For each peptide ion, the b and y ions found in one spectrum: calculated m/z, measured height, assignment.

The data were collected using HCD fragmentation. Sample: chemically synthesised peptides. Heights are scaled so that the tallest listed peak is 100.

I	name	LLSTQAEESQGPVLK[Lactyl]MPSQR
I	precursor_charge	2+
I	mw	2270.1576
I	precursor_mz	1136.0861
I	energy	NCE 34
M/Z,Int. (%),Ion
1856.917,3,y16
1728.859,20,y15
1657.821,19,y14
1528.779,23,y13
1399.736,42,y12
1312.704,20,y11
1184.646,70,y10
1144.548,3,b11
1127.624,39,y9
1030.571,2,y8
959.468,2,b9
931.503,25,y7
872.436,3,b8
818.419,35,y6
743.393,2,b7
618.303,59,y5
614.351,4,b6
543.314,3,b5
487.262,100,y4
390.210,5,y3
314.207,8,b3
303.178,4,y2
227.175,16,b2
175.119,16,y1

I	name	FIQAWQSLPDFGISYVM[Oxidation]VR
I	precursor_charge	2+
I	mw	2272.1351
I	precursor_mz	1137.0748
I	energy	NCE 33
M/Z,Int. (%),Ion
1884.931,3,y16
1813.894,4,y15
1627.815,13,y14
1499.756,25,y13
1412.724,16,y12
1299.640,100,y11
1202.587,4,y10
1087.560,28,y9
940.492,13,y8
883.471,3,y7
861.425,9,b7
774.393,6,b6
770.387,13,y6
683.354,5,y5
646.335,15,b5
520.291,7,y4
460.255,42,b4
421.223,8,y3
389.218,74,b3
274.187,8,y2
261.160,25,b2
175.119,23,y1

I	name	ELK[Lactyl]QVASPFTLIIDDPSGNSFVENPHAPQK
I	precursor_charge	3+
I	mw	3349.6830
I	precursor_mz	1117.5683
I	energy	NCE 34
M/Z,Int. (%),Ion
1838.830,18,y17
1608.776,98,y15
1511.724,16,y14
1253.627,23,y11
1019.527,14,y9
920.458,35,y8
804.892,34,y15^2+
791.416,15,y7
677.373,80,y6
670.377,20,b5
580.320,15,y5
571.309,28,b4
443.250,94,b3
372.224,100,y3
147.113,30,y1

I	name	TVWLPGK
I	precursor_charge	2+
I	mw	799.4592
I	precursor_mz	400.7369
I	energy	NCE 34
M/Z,Int. (%),Ion
600.350,3,y5
414.271,7,y4
301.187,100,y3
204.134,19,y2
201.123,9,b2
147.113,13,y1

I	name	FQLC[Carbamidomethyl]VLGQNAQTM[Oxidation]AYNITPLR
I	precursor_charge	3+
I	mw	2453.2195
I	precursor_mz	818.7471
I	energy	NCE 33
M/Z,Int. (%),Ion
1195.614,25,y10
947.531,35,y8
876.494,43,y7
713.430,56,y6
486.303,68,y4
389.218,35,b3
385.256,55,y3
276.134,85,b2
175.119,100,y1

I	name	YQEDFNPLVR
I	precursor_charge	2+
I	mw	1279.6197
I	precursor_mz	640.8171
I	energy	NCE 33
M/Z,Int. (%),Ion
1117.564,5,y9
989.505,100,y8
860.462,34,y7
745.436,31,y6
598.367,15,y5
536.199,1,b4
484.324,30,y4
421.172,2,b3
387.271,2,y3
292.129,22,b2
274.187,4,y2
175.119,17,y1

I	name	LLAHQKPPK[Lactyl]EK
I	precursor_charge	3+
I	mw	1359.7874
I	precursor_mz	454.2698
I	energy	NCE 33
M/Z,Int. (%),Ion
926.531,14,y7
798.472,19,y6
670.377,100,y5
624.359,12,y10^2+
573.324,41,y4
567.817,13,y9^2+
532.298,30,y8^2+
476.271,11,y3
335.692,9,y5^2+
276.155,5,y2
227.175,11,b2
147.113,6,y1

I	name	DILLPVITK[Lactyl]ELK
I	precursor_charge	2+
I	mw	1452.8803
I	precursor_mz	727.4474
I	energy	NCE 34
M/Z,Int. (%),Ion
1225.777,4,y10
1112.693,9,y9
999.608,100,y8
902.556,7,y7
803.487,17,y6
690.403,15,y5
589.356,7,y4
500.308,11,y8^2+
455.286,2,b4
389.239,2,y3
342.202,51,b3
260.197,4,y2
229.118,87,b2
147.113,4,y1